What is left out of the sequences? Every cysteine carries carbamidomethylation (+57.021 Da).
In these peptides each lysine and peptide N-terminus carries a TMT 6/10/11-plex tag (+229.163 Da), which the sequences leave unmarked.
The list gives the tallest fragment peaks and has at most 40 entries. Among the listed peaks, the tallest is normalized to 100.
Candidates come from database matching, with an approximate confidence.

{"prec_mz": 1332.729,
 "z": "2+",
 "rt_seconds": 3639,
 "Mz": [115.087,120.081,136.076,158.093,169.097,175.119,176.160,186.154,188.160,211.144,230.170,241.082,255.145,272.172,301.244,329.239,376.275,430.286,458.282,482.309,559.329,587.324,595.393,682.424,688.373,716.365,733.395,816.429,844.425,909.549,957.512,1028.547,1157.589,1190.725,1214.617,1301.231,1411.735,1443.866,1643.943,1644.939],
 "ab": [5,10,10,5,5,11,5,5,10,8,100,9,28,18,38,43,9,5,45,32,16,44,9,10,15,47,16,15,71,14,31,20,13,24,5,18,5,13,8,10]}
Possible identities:
  VEEEQLAEGM(ox)LPAILNSLPLPR, secure, 99%
Modifications: oxidation on M10
Intensity explained: 87%
Cleavages seen: 16 of 21
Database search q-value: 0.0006
Peak annotations: 158.093 = y1-NH3; 169.097 = int PA; 175.119 = y1; 211.144 = int LP; 230.170 = cleaved tag; 255.145 = y2-NH3; 272.172 = y2; 301.244 = a1; 329.239 = b1; 430.286 = a2; 458.282 = b2; 482.309 = y4; 559.329 = a3; 587.324 = b3; 595.393 = y5; 682.424 = y6; 688.373 = a4; 716.365 = b4; 816.429 = a5; 844.425 = b5; 909.549 = y8; 957.512 = b6; 1028.547 = b7; 1157.589 = b8; 1190.725 = y11; 1214.617 = b9; 1443.866 = y14-CH4SO; 1643.943 = y16-CH4SO; 1644.939 = y16-CH4SO iso1

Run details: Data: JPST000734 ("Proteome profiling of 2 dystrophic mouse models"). The sample under study is from Mus musculus. Sample conditions: strain: C57BL/6 background; material: tibialis anterior muscle; health: mixed: healthy and Duchenne muscular dystrophy models; time: 80 weeks of age; multiplexed genotypes: wild type, mdx, mdx52 (3 mice each); fraction: IEF fraction 23. For digestion, trypsin was used. Setup: Q Exactive, HCD.